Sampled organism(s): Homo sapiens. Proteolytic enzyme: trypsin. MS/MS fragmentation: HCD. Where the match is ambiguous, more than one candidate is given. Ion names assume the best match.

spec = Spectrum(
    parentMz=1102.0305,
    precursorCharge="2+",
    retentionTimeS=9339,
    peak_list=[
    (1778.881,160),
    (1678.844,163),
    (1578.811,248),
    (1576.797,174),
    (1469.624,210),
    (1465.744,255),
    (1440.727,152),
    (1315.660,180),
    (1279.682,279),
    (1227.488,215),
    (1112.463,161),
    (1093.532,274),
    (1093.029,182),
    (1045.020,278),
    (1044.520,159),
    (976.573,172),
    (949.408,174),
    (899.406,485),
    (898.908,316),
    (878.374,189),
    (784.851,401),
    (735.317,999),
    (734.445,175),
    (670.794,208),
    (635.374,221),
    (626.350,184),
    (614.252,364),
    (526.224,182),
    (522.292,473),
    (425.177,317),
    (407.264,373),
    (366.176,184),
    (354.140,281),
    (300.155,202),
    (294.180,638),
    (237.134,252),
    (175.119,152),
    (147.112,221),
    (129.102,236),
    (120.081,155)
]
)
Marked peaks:
147.112: y1
294.180: y2
407.264: y3
522.292: y4
635.374: y5
734.445: y6
976.573: y8
1576.797: y13
1778.881: y15
1044.520: y18 2+
354.140: b3
425.177: b4
526.224: b5
878.374: b8
949.408: b9
1112.463: b10
1227.488: b11
614.252: b11 2+
670.794: b12 2+
1469.624: b13
735.317: b13 2+
784.851: b14 2+
898.908: b16 2+
129.102: y1-H2O
1093.029: prec-H2O 2+
120.081: imm. F
899.406: b16 2+ isotope
1045.020: y18 2+ isotope
1093.532: prec-H2O 2+ isotope
Possible identities:
  N(deam)THATTHNAYDLEVIDIFK 0.99
Modifications: deamidation on N1
Theoretical neutral mass: 2202.0593 Da
Matched intensity: 79%
Bond coverage: 16 of 18
Taxon: Homo sapiens